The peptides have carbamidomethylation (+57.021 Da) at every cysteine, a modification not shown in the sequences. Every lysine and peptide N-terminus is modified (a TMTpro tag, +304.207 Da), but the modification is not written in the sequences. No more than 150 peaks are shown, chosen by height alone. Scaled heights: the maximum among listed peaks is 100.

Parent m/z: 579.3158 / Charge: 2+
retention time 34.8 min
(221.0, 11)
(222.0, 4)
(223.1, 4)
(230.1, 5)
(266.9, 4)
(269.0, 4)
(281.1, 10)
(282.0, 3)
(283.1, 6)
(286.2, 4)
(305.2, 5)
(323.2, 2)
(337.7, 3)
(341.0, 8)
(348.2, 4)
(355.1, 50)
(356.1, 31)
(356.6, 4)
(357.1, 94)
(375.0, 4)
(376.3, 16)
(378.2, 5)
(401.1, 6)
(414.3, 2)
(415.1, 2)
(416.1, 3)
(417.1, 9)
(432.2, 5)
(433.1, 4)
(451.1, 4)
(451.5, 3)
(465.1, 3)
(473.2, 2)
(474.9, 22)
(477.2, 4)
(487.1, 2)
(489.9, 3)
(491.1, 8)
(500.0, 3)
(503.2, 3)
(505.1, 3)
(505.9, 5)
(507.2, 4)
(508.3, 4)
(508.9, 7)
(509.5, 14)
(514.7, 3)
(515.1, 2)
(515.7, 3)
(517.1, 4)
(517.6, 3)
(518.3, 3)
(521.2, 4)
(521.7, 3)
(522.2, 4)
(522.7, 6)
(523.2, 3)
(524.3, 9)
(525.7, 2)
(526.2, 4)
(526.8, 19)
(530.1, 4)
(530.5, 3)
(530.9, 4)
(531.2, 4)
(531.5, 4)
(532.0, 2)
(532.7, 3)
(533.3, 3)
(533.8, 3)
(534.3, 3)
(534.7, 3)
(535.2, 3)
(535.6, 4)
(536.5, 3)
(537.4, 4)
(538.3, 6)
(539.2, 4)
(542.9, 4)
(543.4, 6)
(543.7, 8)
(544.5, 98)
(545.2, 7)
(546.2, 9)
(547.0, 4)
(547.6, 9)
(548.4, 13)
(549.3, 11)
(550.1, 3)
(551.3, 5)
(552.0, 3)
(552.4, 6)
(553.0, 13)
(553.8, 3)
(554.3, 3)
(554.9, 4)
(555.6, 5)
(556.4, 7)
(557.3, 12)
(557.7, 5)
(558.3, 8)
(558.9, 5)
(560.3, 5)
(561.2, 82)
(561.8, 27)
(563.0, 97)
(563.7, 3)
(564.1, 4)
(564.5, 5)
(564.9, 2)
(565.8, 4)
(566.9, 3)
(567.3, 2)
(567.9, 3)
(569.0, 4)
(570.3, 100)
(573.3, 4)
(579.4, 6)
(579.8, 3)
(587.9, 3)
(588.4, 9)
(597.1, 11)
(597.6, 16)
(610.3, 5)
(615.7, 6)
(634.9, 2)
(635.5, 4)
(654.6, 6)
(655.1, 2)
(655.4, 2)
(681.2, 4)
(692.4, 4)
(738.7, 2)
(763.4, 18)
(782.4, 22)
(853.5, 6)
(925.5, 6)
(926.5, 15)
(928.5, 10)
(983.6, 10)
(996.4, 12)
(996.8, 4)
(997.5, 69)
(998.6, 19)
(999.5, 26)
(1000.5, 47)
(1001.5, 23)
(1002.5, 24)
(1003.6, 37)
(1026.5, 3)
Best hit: ATASGAYGR (very likely)
PTMs: only the fixed ones
Theoretical neutral mass: 1156.6161 Da
Intensity explained: 13%
Bonds covered: 7 of 8
Protein's organism: Streptomyces formicae
Identified fragments:
b1	376.3
b3	548.4
precursor-H2O++	570.3
y6	610.3
b4	635.5
b5	692.4
b6	763.4
y8	782.4
b7	926.5
b8	983.6

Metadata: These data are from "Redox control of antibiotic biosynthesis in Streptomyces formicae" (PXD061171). Organism of origin: Streptomyces formicae. Experimental condition: material: whole-cell biomass; medium: SFM agar; time: 5 days growth. Proteins were subjected to digestion with trypsin. Acquired on Orbitrap Eclipse with CID. Fragment m/z values are accurate only to about 0.5.